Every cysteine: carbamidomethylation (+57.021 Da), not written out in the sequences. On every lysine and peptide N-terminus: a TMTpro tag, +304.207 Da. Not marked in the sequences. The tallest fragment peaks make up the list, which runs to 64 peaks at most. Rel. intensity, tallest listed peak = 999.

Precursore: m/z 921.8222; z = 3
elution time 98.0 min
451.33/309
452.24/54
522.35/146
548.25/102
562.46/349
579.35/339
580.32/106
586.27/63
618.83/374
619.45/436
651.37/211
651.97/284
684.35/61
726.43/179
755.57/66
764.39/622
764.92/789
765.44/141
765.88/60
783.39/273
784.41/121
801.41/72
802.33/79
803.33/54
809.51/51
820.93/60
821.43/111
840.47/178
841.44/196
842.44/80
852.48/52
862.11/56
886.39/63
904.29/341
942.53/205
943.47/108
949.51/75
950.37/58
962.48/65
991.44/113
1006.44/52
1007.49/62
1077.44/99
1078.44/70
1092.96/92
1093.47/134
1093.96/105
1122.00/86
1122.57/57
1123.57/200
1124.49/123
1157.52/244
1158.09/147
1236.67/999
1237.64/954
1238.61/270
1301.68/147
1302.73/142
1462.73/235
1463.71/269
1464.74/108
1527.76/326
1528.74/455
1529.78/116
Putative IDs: {"ESYVGPWLPEPYVTDFGAK": "confident, 99%"}
PTMs: only the fixed ones | Precursor error: -0.2 ppm | Matched intensity: 64% | Bonds covered: 14 of 18 | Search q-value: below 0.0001 | Precursor neutral mass: 2762.445 Da | Order not shown by the fragments: E1-S2, P6-W7, P9-E10, P11-Y12
Fragment matches:
451.33	y1
522.35	y2
579.35	y3
726.43	y4
841.44	y5
942.53	y6
1301.68	y9
651.37	y9 2+
1527.76	y11
764.39	y11 2+
821.43	y12 2+
991.44	y15 2+
1122.57	y17 2+
684.35	b3
783.39	b4
840.47	b5
1123.57	b7
562.46	b7 2+
1236.67	b8
618.83	b8 2+
1462.73	b10
862.11	b12 2+
1093.47	b16 2+
1157.52	b18 2+
452.24	y1 M+1
580.32	y3 M+1
784.41	b4 M+1
842.44	y5 M+1
943.47	y6 M+1
1124.49	b7 M+1
1237.64	b8 M+1
1302.73	y9 M+1
1463.71	b10 M+1

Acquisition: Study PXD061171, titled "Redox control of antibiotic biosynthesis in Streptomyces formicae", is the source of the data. organism=Streptomyces formicae. The digesting enzyme was trypsin. Instrument: Orbitrap Eclipse; fragmentation: CID. MS2 resolution: low (0.5 m/z tolerance).